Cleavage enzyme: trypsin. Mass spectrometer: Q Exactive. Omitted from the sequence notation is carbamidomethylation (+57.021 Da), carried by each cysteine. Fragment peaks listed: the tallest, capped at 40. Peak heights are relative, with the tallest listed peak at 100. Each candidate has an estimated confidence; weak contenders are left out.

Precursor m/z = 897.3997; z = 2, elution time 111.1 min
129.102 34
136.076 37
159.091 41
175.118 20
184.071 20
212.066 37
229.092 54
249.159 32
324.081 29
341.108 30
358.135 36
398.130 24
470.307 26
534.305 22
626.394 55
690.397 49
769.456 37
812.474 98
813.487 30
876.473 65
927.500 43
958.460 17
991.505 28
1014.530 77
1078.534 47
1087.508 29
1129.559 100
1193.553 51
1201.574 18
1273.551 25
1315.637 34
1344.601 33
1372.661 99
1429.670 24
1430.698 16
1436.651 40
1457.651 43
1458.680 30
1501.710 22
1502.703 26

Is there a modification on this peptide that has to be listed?
Affirmative: oxidation on M12.

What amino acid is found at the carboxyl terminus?
Arginine, written R.

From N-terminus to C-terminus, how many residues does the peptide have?
Residue count: 15.

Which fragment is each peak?
159.091  imm. W
175.118  y1
212.066  b2-NH3
229.092  b2
341.108  b3-NH3
358.135  b3
398.130  b4-NH3
470.307  y4-CH4SO
534.305  y4
626.394  y6-CH4SO
690.397  y6
812.474  y7-CH4SO
876.473  y7
927.500  y8-CH4SO
991.505  y8
1014.530  y9-CH4SO
1078.534  y9
1129.559  y10-CH4SO
1193.553  y10
1315.637  y11-CH4SO
1372.661  y12-CH4SO
1436.651  y12
1501.710  y13-CH4SO
1502.703  y13-CH4SO isotope

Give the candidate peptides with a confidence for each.
NNEGWDSDWGVM[+15.9949]IVR (near certain)

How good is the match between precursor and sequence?
m/z (calc) = 897.3992; error = +0.5 ppm.

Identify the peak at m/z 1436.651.
The ion y12 gives the peak at m/z 1436.651; it corresponds to the last 12 residues (GWDSDWGVMIVR), charge 1+.

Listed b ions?
b2 and b3.

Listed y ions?
y1, y4, y6, y7, y8, y9, y10 and y12.